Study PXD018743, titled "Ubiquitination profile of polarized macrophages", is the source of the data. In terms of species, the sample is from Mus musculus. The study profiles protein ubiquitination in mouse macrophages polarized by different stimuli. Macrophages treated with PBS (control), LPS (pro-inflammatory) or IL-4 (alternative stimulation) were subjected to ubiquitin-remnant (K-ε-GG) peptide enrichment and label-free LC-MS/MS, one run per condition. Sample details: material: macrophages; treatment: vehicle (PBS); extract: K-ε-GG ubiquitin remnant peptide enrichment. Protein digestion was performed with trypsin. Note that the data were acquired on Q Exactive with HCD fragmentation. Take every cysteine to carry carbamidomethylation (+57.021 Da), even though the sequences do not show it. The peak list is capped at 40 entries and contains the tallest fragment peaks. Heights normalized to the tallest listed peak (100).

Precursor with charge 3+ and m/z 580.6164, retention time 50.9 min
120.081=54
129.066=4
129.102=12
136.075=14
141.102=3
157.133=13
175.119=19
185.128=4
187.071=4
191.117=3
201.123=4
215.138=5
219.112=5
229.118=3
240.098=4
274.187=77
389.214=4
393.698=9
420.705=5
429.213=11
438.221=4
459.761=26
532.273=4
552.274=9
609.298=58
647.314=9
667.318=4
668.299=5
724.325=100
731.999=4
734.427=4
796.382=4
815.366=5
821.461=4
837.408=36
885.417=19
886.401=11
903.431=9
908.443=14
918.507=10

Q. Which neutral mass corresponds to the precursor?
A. It is 1738.827 Da, since (m/z − 1.00728) × 3 gives that value.

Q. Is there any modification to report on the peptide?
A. Yes, namely a diglycine remnant of ubiquitin on K3.

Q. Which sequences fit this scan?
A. {"QQK[GG]GEFAIDGYDVR": "high, 99%"}

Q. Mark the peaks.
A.
724.325  y(6)
274.187  y(2)
609.298  y(5)
120.081  imm F
837.408  y(7)
175.119  y(1)
885.417  b(7)-H2O
136.075  imm Y
908.443  y(8)
157.133  int(AI-CO)
886.401  b(7)-NH3
903.431  b(7)
552.274  y(4)
219.112  int(FA)
668.299  b(5)-NH3
815.366  b(6)-NH3
667.318  b(5)-H2O
389.214  y(3)
240.098  b(2)-NH3
185.128  int(AI)
187.071  int(GE)
201.123  int(ID-CO)
229.118  int(ID)
191.117  int(FA-CO)

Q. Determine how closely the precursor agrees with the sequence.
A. Calculation gives m/z 580.6164, hence an error of -0.1 ppm.

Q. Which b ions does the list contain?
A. b7.

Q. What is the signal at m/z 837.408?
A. What appears at m/z 837.408 is y(7), namely the last 7 residues (IDGYDVR), charge 1+.

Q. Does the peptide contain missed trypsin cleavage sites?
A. It has none.